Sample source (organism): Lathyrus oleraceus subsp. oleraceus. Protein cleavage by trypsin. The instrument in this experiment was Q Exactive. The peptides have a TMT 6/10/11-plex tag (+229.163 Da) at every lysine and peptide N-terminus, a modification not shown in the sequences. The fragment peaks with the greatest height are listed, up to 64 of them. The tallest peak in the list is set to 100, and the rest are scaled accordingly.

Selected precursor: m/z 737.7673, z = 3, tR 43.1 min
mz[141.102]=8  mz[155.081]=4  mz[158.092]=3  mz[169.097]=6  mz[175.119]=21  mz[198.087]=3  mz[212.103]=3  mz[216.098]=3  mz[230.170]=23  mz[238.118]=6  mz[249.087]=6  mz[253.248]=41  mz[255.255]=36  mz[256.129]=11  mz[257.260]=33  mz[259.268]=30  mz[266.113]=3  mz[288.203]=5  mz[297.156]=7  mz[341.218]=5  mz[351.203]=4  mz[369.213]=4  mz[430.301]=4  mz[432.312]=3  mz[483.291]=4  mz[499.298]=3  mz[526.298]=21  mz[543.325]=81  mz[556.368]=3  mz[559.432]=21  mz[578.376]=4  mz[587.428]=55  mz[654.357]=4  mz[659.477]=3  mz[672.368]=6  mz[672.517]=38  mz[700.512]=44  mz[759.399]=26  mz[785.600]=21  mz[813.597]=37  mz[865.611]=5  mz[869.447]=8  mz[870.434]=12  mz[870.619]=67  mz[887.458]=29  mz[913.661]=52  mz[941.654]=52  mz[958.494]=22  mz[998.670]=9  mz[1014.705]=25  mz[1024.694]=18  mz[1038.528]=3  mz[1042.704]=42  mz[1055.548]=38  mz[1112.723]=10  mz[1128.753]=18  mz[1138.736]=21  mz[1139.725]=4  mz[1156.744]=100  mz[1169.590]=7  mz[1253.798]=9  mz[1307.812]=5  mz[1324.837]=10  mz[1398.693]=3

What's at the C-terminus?
R, that is, arginine.

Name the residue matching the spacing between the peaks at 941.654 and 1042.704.
The two peaks differ by 101.050; this matches threonine (T), residue mass 101.048.

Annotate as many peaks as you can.
175.119 = y1 +R | 288.203 = y2 +I | 543.325 = y5 +PGT | 672.368 = y6 +E | 759.399 = y7 +S | 887.458 = y8 +Q | 958.494 = y9 +A | 1055.548 = y10 +P | 1169.590 = y11 +N | 1398.693 = y14 +GAT | 587.428 = b1 +K | 700.512 = b2 +I | 813.597 = b3 +I | 870.619 = b4 +G | 941.654 = b5 +A | 1042.704 = b6 +T | 1156.744 = b7 +N | 1253.798 = b8 +P | 1324.837 = b9 +A | 158.092 = y1-NH3 | 526.298 = y5-NH3 | 654.357 = y6-H2O | 869.447 = y8-H2O | 870.434 = y8-NH3 | 1038.528 = y10-NH3 | 1024.694 = b6-H2O | 1138.736 = b7-H2O | 1139.725 = b7-NH3 | 1307.812 = b9-NH3 | 559.432 = a1 | 672.517 = a2 | 785.600 = a3 | 913.661 = a5 | 1014.705 = a6 | 1128.753 = a7 | 141.102 = PA-CO internal | 155.081 = PG internal | 169.097 = PA internal | 198.087 = TN-H2O internal | 212.103 = NP internal | 216.098 = TN internal | 238.118 = PGT-H2O internal | 256.129 = PGT internal | 297.156 = PAQ internal | 369.213 = PGTI internal | 230.170 = whole tag

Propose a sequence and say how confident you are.
KIIGATNPAQSEPGTIR
Match probability: 0.99

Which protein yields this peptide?
Nucleoside diphosphate kinase 1 (NDPK1, P47922, Pisum sativum), residues 87 to 103; the same sequence is also encoded elsewhere (other genes: 1).

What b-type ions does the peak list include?
b1, b2, b3, b4, b5, b6, b7, b8 and b9.

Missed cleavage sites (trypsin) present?
The peptide has 1, after K1.